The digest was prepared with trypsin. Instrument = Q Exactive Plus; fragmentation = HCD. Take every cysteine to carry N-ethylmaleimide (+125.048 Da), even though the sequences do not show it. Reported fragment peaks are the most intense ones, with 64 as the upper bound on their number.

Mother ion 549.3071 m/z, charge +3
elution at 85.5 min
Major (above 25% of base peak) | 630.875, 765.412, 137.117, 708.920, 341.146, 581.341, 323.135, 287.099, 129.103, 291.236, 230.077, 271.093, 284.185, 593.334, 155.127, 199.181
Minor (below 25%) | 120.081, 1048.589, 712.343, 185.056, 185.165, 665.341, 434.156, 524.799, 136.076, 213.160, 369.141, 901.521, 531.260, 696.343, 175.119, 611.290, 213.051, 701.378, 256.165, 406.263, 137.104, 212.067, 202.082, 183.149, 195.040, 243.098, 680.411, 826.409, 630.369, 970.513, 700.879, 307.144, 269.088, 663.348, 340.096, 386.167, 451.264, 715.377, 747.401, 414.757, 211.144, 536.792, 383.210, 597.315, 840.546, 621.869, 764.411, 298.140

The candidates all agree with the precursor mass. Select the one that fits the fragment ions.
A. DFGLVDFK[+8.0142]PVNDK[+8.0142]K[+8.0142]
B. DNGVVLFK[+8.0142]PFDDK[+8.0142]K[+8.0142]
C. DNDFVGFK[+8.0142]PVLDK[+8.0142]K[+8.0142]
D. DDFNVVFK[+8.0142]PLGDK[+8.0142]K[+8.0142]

B; DNGVVLFK[+8.0142]PFDDK[+8.0142]K[+8.0142]. Looking at matched b and y ions, we get 3 for A, 16 for B, 5 for C and 3 for D.

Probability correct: 99%
Matched peaks:
y1	155.127
y2	291.236
y3	406.263
y6	765.412
y6^2	383.210
y7	901.521
y7^2	451.264
y8	1048.589
y8^2	524.799
y9^2	581.341
y10^2	630.875
y11^2	680.411
y12^2	708.920
b2	230.077
b3	287.099
b4	386.167
y1-18	137.117
y6-18	747.401
y10-18^2	621.869
b2-18	212.067
b2-17	213.051
b3-18	269.088
b4-17	369.141
a2	202.082
int. VL-28	185.165
int. VL	213.160
int. GVV	256.165
int. FK[+8.0142]	284.185
int. PFDDK[+8.0142]	611.290
immonium F	120.081